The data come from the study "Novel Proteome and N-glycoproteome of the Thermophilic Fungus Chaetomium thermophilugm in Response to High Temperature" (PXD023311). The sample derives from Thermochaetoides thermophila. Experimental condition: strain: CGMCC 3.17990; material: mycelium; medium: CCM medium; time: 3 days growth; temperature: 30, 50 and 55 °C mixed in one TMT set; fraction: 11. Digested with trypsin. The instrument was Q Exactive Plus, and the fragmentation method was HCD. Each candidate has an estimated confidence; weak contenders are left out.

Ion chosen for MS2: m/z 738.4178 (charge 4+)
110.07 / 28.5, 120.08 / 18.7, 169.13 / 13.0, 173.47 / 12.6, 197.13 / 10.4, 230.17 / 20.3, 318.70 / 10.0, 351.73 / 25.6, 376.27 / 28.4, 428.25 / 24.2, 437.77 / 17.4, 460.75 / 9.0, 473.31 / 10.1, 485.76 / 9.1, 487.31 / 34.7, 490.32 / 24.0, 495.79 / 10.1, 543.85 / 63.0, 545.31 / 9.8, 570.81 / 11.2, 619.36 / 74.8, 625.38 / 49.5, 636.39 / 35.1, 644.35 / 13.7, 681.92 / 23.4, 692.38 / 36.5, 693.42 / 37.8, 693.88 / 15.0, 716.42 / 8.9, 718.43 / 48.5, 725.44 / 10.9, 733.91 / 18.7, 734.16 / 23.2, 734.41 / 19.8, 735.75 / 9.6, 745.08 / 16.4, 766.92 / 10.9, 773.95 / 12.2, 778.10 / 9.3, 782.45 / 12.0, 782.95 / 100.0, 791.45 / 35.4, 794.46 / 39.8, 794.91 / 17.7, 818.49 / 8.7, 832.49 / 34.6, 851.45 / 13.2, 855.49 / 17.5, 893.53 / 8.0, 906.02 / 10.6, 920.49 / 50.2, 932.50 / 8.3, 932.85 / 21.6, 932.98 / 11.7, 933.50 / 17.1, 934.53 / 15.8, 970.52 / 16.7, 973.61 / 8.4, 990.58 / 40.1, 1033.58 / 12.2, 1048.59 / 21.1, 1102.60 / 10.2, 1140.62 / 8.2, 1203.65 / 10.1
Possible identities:
1. (tmt)-K(tmt)DTAVLYLSDVFGLDHVENK(tmt) (99%)
Molecular formula: C126[13C]12H219N28[15N]3O39 | Monoisotopic mass: 2949.6420 Da | Explained intensity: 65% | Backbone bonds with an ion: 17 of 19 | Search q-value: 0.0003 | Species: Chaetomium thermophilum | Measured neutral mass: 2949.642 Da | Stretches of unproven order: K1-D2, T3-A4
Peaks accounted for: 110.07 (imm H); 120.08 (imm F); 230.17 (cleaved tag); 351.73 (b2^2); 376.27 (y1); 428.25 (y5^2); 437.77 (b4^2); 485.76 (y6^2); 487.31 (b5^2); 490.32 (y2); 543.85 (b6^2); 570.81 (y8^2); 619.36 (y3); 625.38 (b7^2); 644.35 (y9^2); 681.92 (b8^2); 693.88 (y10^2); 718.43 (y4); 725.44 (b9^2); 733.91 (prec-H2O^4); 734.16 (prec-NH3^4); 734.41 (prec-NH3^4 iso1); 745.08 (b16^3); 773.95 (b10-H2O^2); 778.10 (b17^3); 782.95 (b10^2); 794.91 (y12^2); 832.49 (b11^2); 851.45 (y13^2); 855.49 (y5); 906.02 (b12^2); 932.98 (y14^2); 934.53 (b13^2); 970.52 (y6); 973.61 (b5); 1048.59 (b15^2); 1140.62 (y8)